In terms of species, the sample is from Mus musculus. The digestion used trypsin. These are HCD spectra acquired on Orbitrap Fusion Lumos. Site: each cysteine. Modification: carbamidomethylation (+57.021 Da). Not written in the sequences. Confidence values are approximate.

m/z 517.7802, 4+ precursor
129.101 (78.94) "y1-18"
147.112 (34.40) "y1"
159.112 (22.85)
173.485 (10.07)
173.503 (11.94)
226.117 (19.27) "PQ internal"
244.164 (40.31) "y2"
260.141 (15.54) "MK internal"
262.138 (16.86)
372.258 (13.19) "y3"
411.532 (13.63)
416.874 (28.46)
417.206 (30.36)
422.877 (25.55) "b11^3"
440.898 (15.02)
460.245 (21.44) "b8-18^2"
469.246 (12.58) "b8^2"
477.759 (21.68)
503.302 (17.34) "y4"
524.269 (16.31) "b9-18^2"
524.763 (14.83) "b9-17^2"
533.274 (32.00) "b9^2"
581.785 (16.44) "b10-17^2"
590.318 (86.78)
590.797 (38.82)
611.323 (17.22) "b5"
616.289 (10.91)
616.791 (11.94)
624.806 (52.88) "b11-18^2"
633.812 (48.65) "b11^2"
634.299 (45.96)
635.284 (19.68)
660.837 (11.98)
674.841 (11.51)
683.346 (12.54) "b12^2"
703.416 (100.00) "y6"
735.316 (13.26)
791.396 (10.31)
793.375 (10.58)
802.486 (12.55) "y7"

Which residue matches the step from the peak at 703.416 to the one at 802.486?
The residue mass of valine (V) is 99.068, which matches the gap of 99.070.

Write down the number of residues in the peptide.
Residues: 18.

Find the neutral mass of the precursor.
Applying (m/z − 1.00728) × 4 yields 2067.092 Da.

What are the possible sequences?
DRKPNPQTQNSVLSMKPK (secure, 99%)

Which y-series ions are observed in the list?
y1, y2, y3, y4, y6 and y7.

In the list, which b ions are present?
b5, b8, b9, b11 and b12.

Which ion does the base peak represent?
m/z 703.416 is y6: the last 6 residues (LSMKPK), charge 1+.